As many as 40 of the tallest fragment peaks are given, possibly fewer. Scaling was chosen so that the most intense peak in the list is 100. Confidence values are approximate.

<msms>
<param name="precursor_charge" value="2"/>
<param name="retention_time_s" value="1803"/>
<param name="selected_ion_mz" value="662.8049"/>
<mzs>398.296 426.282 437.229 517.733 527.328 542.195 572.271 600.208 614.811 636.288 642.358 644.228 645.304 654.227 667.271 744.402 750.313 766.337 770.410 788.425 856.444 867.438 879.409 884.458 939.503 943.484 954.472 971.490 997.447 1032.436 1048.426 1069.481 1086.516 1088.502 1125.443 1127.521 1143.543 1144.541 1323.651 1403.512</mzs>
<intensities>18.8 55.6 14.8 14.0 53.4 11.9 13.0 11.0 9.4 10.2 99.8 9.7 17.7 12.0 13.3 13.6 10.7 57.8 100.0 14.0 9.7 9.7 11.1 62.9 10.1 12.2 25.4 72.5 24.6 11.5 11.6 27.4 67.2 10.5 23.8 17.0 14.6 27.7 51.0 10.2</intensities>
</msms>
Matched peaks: b4 = 426.282; b5 +T = 527.328; b6 +D = 642.358; b7 +Q = 770.410; b8 +N = 884.458; b9 +S = 971.490; b10 +D = 1086.516; b11 +G = 1143.543; b11++ = 572.271; b8-NH3 = 867.438; b9-NH3 = 954.472; b10-NH3 = 1069.481
Peptide call: RGVITDQNSDGY
Probability: 99%
Lower-ranked matches: none found
Modifications: none
Elemental formula: C54H85N17O22
Error: -7.7 ppm
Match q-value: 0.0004
Taxon: Homo sapiens
Neutral mass: 1323.595 Da

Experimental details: The specimen is from Homo sapiens. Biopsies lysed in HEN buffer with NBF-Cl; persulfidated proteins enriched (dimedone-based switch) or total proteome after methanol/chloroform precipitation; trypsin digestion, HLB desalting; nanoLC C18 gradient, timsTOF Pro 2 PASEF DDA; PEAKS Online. Conditions of this sample: material: esophageal biopsy. Proteins were cut into peptides with trypsin. Note that the instrument was timsTOF Pro 2.